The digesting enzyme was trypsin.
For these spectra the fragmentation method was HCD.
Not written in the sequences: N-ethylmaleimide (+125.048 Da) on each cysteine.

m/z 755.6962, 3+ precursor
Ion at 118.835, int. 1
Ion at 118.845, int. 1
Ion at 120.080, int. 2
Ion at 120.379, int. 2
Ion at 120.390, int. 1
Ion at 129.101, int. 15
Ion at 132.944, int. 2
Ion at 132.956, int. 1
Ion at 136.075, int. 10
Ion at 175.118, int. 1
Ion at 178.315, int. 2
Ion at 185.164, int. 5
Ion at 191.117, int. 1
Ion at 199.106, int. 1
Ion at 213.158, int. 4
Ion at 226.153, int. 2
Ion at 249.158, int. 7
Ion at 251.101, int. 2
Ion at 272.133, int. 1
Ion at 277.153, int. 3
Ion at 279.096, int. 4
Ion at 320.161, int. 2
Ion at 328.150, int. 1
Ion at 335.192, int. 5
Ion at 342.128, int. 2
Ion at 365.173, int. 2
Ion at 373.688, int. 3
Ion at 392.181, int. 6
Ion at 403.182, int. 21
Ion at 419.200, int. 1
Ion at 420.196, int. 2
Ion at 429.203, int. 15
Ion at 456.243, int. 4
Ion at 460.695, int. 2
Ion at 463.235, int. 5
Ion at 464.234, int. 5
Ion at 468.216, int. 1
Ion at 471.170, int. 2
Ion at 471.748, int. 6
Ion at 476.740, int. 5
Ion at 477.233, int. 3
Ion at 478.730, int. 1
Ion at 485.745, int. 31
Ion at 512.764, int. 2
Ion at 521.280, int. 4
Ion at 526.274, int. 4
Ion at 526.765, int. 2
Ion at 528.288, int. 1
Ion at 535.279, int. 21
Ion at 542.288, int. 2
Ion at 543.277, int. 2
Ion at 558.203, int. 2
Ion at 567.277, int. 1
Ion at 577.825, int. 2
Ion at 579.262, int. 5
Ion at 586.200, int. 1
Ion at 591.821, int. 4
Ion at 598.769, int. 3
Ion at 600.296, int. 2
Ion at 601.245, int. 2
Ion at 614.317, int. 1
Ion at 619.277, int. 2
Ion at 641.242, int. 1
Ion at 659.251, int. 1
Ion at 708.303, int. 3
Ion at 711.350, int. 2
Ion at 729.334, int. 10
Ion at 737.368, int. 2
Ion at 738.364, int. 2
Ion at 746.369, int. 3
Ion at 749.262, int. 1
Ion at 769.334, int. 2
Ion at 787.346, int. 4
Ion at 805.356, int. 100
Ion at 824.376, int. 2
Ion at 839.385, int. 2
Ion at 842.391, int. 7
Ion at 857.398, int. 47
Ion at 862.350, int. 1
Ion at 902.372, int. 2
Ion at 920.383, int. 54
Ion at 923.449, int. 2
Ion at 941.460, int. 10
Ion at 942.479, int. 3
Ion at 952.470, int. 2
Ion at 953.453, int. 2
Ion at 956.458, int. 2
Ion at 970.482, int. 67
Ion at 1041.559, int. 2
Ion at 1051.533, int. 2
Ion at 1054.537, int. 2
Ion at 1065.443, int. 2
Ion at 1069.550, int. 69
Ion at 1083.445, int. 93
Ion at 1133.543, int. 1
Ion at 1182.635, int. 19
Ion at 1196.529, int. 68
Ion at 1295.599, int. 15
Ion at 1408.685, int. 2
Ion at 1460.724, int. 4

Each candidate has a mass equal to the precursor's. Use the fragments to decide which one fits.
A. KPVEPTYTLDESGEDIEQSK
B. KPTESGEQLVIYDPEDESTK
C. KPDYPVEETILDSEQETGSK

Answer B: KPTESGEQLVIYDPEDESTK. Matched ions (b and y): 1 for A, 28 for B and 1 for C.

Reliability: 99%
Peak assignments: y1-H2O at 129.101, imm. Y at 136.075, int. LV-CO at 185.164, int. PT at 199.106, int. LV at 213.158, b2 at 226.153, int. IY-CO at 249.158, int. YD-CO at 251.101, int. IY at 277.153, int. YD at 279.096, int. PTE at 328.150, y3 at 335.192, int. DPE at 342.128, b7(2+) at 365.173, int. IYD at 392.181, y7(2+) at 403.182, b8-H2O(2+) at 420.196, b8(2+) at 429.203, b4 at 456.243, y8(2+) at 460.695, y4 at 464.234, int. PEDE at 471.170, b9-H2O(2+) at 476.740, b9-NH3(2+) at 477.233, b9(2+) at 485.745, b10-H2O(2+) at 526.274, b10-NH3(2+) at 526.765, b10(2+) at 535.279, b5 at 543.277, int. PEDES at 558.203, y5 at 579.262, b11(2+) at 591.821, y10(2+) at 598.769, b6 at 600.296, int. PTESGE at 601.245, int. PEDEST at 659.251, y6 at 708.303, b7 at 729.334, y7-H2O at 787.346, y7 at 805.356, b8-H2O at 839.385, b8 at 857.398, y8-H2O at 902.372, y8 at 920.383, b9-H2O at 952.470, b9-NH3 at 953.453, b9 at 970.482, a10 at 1041.559, b10-H2O at 1051.533, y9-H2O at 1065.443, b10 at 1069.550, y9 at 1083.445, b11 at 1182.635, y10 at 1196.529, y11 at 1295.599, y12 at 1408.685, b13 at 1460.724